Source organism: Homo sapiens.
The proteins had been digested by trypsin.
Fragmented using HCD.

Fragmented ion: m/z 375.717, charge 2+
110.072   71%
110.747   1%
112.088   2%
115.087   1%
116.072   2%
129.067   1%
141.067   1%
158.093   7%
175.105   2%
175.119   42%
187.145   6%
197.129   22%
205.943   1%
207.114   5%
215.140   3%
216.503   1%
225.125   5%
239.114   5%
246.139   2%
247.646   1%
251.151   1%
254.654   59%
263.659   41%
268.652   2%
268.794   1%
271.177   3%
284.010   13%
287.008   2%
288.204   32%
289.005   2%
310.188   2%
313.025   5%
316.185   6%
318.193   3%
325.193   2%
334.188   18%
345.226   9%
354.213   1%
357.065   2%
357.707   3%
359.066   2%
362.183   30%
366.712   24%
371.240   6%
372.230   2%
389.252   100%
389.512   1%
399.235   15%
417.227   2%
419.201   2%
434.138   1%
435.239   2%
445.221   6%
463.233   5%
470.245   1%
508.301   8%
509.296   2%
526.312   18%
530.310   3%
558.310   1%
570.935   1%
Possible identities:
- [Gln->pyro-Glu]-QLHTLR | high
Bonds covered: 4 of 5
Residues whose order the peaks leave open: Q1-L2
Peak assignments: H immonium at 110.072, R-NH3 immonium at 112.088, y1-NH3 at 158.093, y1 at 175.119, int(TL-CO) at 187.145, a2 at 197.129, b2-H2O at 207.114, int(TL) at 215.140, b2 at 225.125, int(HT) at 239.114, int(LH) at 251.151, y4-H2O 2+ at 254.654, y4 2+ at 263.659, y2-NH3 at 271.177, y2 at 288.204, a3 at 334.188, b3 at 362.183, parent-H2O 2+ at 366.712, y3-H2O at 371.240, y3 at 389.252, a4 at 435.239, b4-H2O at 445.221, b4 at 463.233, y4-H2O at 508.301, y4 at 526.312, b5-H2O at 558.310